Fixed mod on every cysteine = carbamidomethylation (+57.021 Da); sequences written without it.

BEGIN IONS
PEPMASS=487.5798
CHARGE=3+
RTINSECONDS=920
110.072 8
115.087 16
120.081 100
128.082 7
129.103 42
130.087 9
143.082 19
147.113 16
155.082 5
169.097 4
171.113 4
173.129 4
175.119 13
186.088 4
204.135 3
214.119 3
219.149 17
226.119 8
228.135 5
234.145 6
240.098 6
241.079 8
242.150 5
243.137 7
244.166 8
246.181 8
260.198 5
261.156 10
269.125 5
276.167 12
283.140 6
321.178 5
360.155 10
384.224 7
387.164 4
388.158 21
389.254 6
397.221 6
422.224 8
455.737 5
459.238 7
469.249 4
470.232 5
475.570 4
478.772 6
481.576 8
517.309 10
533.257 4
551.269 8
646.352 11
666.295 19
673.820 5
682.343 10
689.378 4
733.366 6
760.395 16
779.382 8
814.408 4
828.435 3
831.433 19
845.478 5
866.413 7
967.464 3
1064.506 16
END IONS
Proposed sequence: PGNKPTSLDETSSK
Assignment confidence: confident
Cleavages seen: 12 of 13 | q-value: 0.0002 | Protein match: Xin actin-binding repeat-containing protein 2 (XIRP2, A4UGR9) | Location: 2867-2880 | Taxon: Homo sapiens
Peak assignments: [(147.113, "y1"), (234.145, "y2"), (321.178, "y3"), (422.224, "y4"), (551.269, "y5"), (666.295, "y6"), (779.382, "y7"), (866.413, "y8"), (967.464, "y9"), (1064.506, "y10"), (155.082, "b2"), (269.125, "b3"), (397.221, "b4"), (455.737, "b9++"), (129.103, "y1-H2O"), (130.087, "y1-NH3"), (533.257, "y5-H2O"), (673.820, "y13-NH3++"), (481.576, "precursor-H2O+++")]

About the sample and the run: The sample is from Homo sapiens. Conditions of this sample: run type: pooled QC; method: Q Exactive HF-X, label-free data-dependent acquisition, unfractionated. enzyme=trypsin. Method used for fragmentation: HCD.